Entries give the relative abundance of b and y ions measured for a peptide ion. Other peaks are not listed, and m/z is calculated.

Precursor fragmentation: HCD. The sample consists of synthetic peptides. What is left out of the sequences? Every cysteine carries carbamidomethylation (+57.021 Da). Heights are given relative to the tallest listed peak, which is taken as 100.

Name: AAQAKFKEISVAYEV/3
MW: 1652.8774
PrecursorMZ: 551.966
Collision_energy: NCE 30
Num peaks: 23
118.086 100 y_1
136.074 86 imm(Y)
143.081 17 b_2
247.129 10 y_2
271.140 34 b_3
342.177 22 b_4
410.192 3 y_3
437.743 3 b_8++
470.272 8 b_5
494.285 4 b_9++
519.279 3 y_9++
537.801 7 b_10++
587.335 15 b_11++
617.341 8 b_6
622.854 31 b_12++
704.385 18 b_13++
745.436 3 b_7
768.906 11 b_14++
874.478 8 b_8
987.562 7 b_9
1037.551 3 y_9
1173.663 3 b_11
1244.700 4 b_12

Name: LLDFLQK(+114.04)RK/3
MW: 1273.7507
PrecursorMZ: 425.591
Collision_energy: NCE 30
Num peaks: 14
147.113 2 y_1
227.175 6 b_2
303.214 3 y_2
337.209 3 y_4++
342.202 1 b_3
393.751 16 y_5++
467.285 41 y_6++
524.799 100 y_7++
545.352 9 y_3
581.341 58 y_8++
673.410 19 y_4
786.494 14 y_5
933.563 3 y_6
1048.590 2 y_7

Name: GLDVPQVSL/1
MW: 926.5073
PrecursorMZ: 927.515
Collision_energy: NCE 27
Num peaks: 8
286.140 9 b_3
385.208 3 b_4
482.261 1 b_5
543.314 100 y_5
610.320 10 b_6
642.382 3 y_6
709.388 18 b_7
796.420 8 b_8

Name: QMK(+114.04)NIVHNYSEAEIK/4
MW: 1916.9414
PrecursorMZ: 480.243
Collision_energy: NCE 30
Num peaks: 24
147.113 69 y_1
230.642 11 y_4++
251.626 2 b_3++
260.106 6 b_2
260.197 88 y_2
389.239 25 y_3
460.277 100 y_4
483.253 3 b_7++
540.274 10 b_8++
545.762 39 y_9++
553.621 5 y_13+++
589.319 66 y_5
591.286 14 b_14+++
595.296 33 y_10++
616.287 5 b_4
621.806 7 b_9++
651.838 10 y_11++
665.322 4 b_10++
676.351 38 y_6
708.859 11 y_12++
765.362 5 b_12++
839.415 15 y_7
953.457 25 y_8
1090.516 5 y_9

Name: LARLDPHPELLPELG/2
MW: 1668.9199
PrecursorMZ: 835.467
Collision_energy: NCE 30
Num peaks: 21
189.123 2 y_2
318.166 2 y_3
341.230 1 b_3
402.230 2 b_7++
415.219 61 y_4
515.277 13 b_9++
528.303 9 y_5
569.341 100 b_5
571.819 44 b_10++
628.362 47 b_11++
676.888 3 b_12++
741.409 36 b_13++
797.951 16 b_14++
803.452 37 b_7
867.482 13 y_8
1004.541 1 y_9
1029.548 7 b_9
1101.594 26 y_10
1142.632 10 b_10
1255.716 50 b_11
1481.811 2 b_13

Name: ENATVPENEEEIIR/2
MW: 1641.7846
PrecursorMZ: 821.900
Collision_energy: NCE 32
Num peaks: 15
175.119 2 y_1
244.093 6 b_2
315.130 5 b_3
401.287 2 y_3
416.178 4 b_4
515.246 1 b_5
530.330 2 y_4
564.780 7 y_9++
659.372 2 y_5
902.458 4 y_7
1031.500 2 y_8
1128.553 100 y_9
1227.622 7 y_10
1328.669 6 y_11
1399.706 2 y_12

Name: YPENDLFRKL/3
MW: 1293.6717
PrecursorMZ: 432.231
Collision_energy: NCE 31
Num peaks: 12
132.102 16 y_1
260.197 12 y_2
338.729 12 y_5++
416.298 31 y_3
453.264 17 y_7++
517.785 29 y_8++
563.366 80 y_4
566.311 84 y_9++
676.450 44 y_5
791.477 21 y_6
905.520 100 y_7
1034.563 59 y_8

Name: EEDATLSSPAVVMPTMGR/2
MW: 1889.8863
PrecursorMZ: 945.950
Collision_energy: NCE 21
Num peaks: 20
232.140 7 y_2
374.119 3 b_3
445.157 4 b_4
529.778 3 y_10++
546.204 9 b_5
561.281 46 y_5
659.288 13 b_6
692.322 35 y_6
746.320 10 b_7
791.390 25 y_7
833.352 14 b_8
890.459 8 y_8
1058.549 100 y_10
1100.511 8 b_11
1145.581 41 y_11
1199.579 9 b_12
1232.613 60 y_12
1330.620 10 b_13
1345.697 21 y_13
1446.744 11 y_14

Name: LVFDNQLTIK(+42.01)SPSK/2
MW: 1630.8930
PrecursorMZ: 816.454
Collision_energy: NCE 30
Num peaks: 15
147.113 13 y_1
213.160 65 b_2
234.145 7 y_2
331.198 63 y_3
418.230 90 y_4
475.255 5 b_4
588.335 83 y_5
701.419 51 y_6
717.357 13 b_6
802.467 100 y_7
915.551 67 y_8
1043.609 25 y_9
1157.652 27 y_10
1272.679 27 y_11
1419.748 43 y_12

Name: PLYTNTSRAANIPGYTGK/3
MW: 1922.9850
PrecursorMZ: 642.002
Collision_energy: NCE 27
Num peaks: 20
147.113 3 y_1
204.134 6 y_2
211.144 33 b_2
305.182 6 y_3
311.663 3 y_6++
374.207 8 b_3
475.255 2 b_4
502.762 2 b_9++
538.280 5 b_10++
595.302 14 b_11++
617.831 3 y_12++
622.320 30 y_6
651.844 6 b_12++
668.354 5 y_13++
725.376 12 y_14++
735.404 2 y_7
775.900 30 y_15++
857.431 100 y_16++
913.973 29 y_17++
1302.680 2 b_12